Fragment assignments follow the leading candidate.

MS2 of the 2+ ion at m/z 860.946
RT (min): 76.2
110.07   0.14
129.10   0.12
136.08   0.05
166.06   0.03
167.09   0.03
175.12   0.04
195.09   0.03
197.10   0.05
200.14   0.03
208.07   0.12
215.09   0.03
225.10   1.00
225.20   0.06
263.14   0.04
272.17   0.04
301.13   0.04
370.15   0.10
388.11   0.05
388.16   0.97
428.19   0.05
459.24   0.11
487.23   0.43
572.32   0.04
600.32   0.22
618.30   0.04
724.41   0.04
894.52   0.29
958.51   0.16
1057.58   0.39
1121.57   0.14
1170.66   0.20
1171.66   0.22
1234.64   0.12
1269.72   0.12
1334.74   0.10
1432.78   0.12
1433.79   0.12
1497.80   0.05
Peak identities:
175.12 → y(1)
272.17 → y(2)
618.30 → y(5)
958.51 → y(9)
1121.57 → y(10)
1234.64 → y(11)
225.10 → b(2)
388.16 → b(3)
487.23 → b(4)
600.32 → b(5)
724.41 → y(7)-CH4SO
1057.58 → y(10)-CH4SO
1170.66 → y(11)-CH4SO
1269.72 → y(12)-CH4SO
370.15 → b(3)-H2O
197.10 → a(2)
459.24 → a(4)
572.32 → a(5)
263.14 → internal YV
301.13 → internal HY
110.07 → immonium H
136.08 → immonium Y
1171.66 → y(11)-CH4SO M+1
Proposed peptide: SHYVLYGLVAAM[Oxidation]QPR [99%]
Modified residues: oxidation on M12
Chemical formula: C78H121N21O21S
Calculated monoisotopic mass: 1719.8767 Da
Matched intensity: 79%
Cleavages seen: 8 of 14
Protein: 26S proteasome non-ATPase regulatory subunit 2 (PSMD2, Q13200)
Observed mass: 1719.877 Da

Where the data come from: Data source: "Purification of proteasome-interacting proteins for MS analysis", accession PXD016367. Sample species: Homo sapiens. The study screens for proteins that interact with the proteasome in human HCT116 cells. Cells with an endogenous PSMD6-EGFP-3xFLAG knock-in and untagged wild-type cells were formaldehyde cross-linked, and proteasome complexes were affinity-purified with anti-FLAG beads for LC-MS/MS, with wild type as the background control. Experimental condition: strain: HCT116; material: cells; genotype: PSMD6-EGFP-3xFLAG knock-in (homozygous); treatment: formaldehyde cross-linking 0.2%; extract: anti-FLAG pull-down, FLAG peptide elution. Proteolytic enzyme: trypsin. Run on Q Exactive, fragmented with HCD.